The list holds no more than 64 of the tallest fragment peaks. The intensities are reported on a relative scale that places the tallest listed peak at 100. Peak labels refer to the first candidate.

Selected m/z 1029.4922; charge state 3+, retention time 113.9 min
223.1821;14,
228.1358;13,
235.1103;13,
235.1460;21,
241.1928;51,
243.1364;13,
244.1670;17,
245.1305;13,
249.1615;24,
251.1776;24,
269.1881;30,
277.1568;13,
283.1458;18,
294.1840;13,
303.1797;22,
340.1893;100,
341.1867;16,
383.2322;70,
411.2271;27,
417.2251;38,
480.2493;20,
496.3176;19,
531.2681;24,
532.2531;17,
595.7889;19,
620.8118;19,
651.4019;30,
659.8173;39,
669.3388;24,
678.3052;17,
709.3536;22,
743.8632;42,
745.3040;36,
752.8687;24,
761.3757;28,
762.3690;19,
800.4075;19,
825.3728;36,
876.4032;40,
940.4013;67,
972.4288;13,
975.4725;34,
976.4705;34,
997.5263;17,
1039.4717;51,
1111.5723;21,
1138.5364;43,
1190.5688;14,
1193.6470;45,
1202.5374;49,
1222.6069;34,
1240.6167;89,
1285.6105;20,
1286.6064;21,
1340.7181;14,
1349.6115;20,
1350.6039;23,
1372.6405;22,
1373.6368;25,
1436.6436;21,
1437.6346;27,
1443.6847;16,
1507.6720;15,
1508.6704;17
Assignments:
m/z 303.18: y2 +QR
m/z 417.23: y3 +N
m/z 531.27: y4 +N
m/z 678.31: y5 +M[Oxidation]
m/z 825.37: y6 +F
m/z 940.40: y7 +D
m/z 1039.47: y8 +V
m/z 1202.54: y9 +Y
m/z 1349.61: y10 +F
m/z 1436.64: y11 +S
m/z 1507.67: y12 +A
m/z 269.19: b2 +[Acetyl]-LL
m/z 383.23: b3 +N
m/z 496.32: b4 +I
m/z 1111.57: b9
m/z 1240.62: b10 +E
m/z 620.81: b10++
m/z 669.34: b11++ +P
m/z 761.38: y6-CH4SO
m/z 876.40: y7-CH4SO
m/z 975.47: y8-CH4SO
m/z 1138.54: y9-CH4SO
m/z 1285.61: y10-CH4SO
m/z 1372.64: y11-CH4SO
m/z 1443.68: y12-CH4SO
m/z 251.18: b2-H2O
m/z 1222.61: b10-H2O
m/z 241.19: a2
m/z 228.14: internal-LN
m/z 235.11: internal-SF
m/z 243.14: internal-LE
m/z 340.19: internal-EPL
m/z 411.23: internal-PLEA
m/z 976.47: y8-CH4SO 13C
m/z 1286.61: y10-CH4SO 13C
m/z 1350.60: y10 13C
m/z 1373.64: y11-CH4SO 13C
m/z 1437.63: y11 13C
m/z 1508.67: y12 13C
Proposed sequence: [Acetyl]-LLNIKNDEEEPLEASFYVDFM[Oxidation]NNQR
Conf.: 0.85
Competing matches: n/a
Mods: acetylation on the N-terminus and oxidation on M21; Chemical formula: C135H204N34O47S; Theoretical neutral mass: 3085.4339 Da; Precursor mass error: +6.8 ppm; Share of listed intensity explained: 70%; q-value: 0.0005; Observed mass: 3085.455 Da; Residues the ladder does not order: L1-L2, K5-E9, L12-E13, Q24-R25

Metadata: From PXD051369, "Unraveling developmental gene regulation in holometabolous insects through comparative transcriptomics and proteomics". Taxon: Bombyx mori. Conditions of this sample: material: whole animal; time: egg, freshly laid (white); stage: egg. Digestion was done with trypsin. For these measurements the instrument was Orbitrap Exploris 480 and fragmentation was done by HCD.